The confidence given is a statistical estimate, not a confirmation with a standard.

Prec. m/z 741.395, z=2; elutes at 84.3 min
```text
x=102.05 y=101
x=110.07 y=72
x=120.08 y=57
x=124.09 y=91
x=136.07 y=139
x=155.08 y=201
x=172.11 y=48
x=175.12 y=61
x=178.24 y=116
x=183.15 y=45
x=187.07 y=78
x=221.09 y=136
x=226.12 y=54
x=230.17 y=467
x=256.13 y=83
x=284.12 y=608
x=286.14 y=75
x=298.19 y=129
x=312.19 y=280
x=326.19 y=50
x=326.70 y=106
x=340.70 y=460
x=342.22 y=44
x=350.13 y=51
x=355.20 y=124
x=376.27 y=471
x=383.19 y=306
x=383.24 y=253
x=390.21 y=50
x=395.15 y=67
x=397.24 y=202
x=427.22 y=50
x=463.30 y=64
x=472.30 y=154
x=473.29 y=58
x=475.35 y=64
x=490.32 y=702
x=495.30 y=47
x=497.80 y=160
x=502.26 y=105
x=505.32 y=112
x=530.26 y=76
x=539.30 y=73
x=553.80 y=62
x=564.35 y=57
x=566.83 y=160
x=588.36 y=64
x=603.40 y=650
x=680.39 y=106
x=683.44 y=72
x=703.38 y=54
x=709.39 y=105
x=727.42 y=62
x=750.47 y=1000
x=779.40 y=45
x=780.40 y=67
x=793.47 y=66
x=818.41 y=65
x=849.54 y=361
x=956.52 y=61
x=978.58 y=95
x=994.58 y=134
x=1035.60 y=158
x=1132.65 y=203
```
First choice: YGEPGEVFINK(tmt) (prob. 99%)
Chemical formula: C66[13C]4H105N14[15N]O20 | Monoisotopic mass: 1480.7765 Da | Matched intensity: 60% | Protein match: RRM domain-containing protein (SFPQ, A0ABI7ZG06) | Organism: Felis catus | Observed mass: 1480.775 Da | Residues the ladder does not order: Y1-G2
Annotation: 102.05 -> imm(E), 120.08 -> imm(F), 136.07 -> imm(Y), 155.08 -> int. PG, 187.07 -> int. GE, 221.09 -> b2, 230.17 -> cleaved tag, 284.12 -> int. GEP, 286.14 -> int. GEV, 350.13 -> b3, 376.27 -> y1, 383.19 -> int. PGEV, 473.29 -> y2-NH3, 490.32 -> y2, 530.26 -> int. PGEVF, 566.83 -> y8++, 603.40 -> y3, 750.47 -> y4, 849.54 -> y5, 978.58 -> y6, 1035.60 -> y7, 1132.65 -> y8

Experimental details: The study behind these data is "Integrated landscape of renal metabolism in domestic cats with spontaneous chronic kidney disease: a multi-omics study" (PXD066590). Source species: Felis catus. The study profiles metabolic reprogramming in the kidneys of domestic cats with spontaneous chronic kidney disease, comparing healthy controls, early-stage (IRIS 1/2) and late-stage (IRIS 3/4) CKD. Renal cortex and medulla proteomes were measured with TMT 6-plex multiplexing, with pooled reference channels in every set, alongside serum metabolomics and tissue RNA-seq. Sample details: material: kidney cortex. Peptides were produced with trypsin as the protease. The mass spectrometer was Orbitrap Fusion Lumos.